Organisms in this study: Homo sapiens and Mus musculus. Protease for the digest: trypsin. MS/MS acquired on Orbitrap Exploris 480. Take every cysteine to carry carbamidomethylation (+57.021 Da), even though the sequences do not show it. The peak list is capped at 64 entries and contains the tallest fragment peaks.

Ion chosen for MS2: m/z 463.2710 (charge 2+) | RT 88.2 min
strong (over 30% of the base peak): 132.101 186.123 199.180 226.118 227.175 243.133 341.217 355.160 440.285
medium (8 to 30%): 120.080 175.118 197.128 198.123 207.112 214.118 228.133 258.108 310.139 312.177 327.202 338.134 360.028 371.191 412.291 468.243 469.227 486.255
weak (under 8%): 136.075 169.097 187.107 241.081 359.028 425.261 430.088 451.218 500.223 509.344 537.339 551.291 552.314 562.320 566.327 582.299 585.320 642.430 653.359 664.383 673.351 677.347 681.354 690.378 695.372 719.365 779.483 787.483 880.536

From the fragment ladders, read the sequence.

For precursor m/z 463.2710 and charge 2+: neutral mass 924.527 Da.

Series: y; read from: C-terminus; start: water plus a proton (19.018):
y1 132.101: +113.083 = L/I
y? 486.255: +354.154 = residues left unassigned
y? 585.320: +99.065 = V
The whole peptide (MH+) lies 340.21 above the last y ion, matching residues left unassigned

The b ladder begins at 1.007 (a proton) and is read from the N-terminus:
b2 227.175: +226.168 = tentatively L/I + L/I
b3 341.217: +114.042 = N
b4 440.285: +99.068 = V
b5 537.339: +97.054 = P
Mass difference, last b ion to MH+ minus H2O: 370.19 = residues left unassigned

The complement of y 132.101 lies 257.10 from b 537.339: a gap that fits A + W, or C(+57.02) + P, or E + Q (order open)

Putting the steps together: [226.168]NVP[257.10]L. This is not a full sequence. L = Leu or Ile.

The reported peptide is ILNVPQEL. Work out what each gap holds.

IL accounts for the 226.168 gap (calc. 226.168).
QE accounts for the 257.10 gap (calc. 257.101).
Calculated mass 924.528 Da; observed 924.527 Da.

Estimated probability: 0.98
Annotation: {"341.217": "b3", "226.118": "int. PQ", "132.101": "y1", "227.175": "b2", "199.180": "a2", "355.160": "int. PQE", "243.133": "y2-H2O", "440.285": "b4", "186.123": "int. NV-CO", "486.255": "y4", "197.128": "int. VP", "412.291": "a4", "198.123": "int. PQ-CO", "228.133": "int. LN", "469.227": "y4-NH3", "327.202": "int. LNV", "214.118": "int. NV", "371.191": "y3-H2O", "258.108": "int. QE", "468.243": "y4-H2O", "537.339": "b5", "509.344": "a5", "585.320": "y5", "681.354": "y6-H2O"}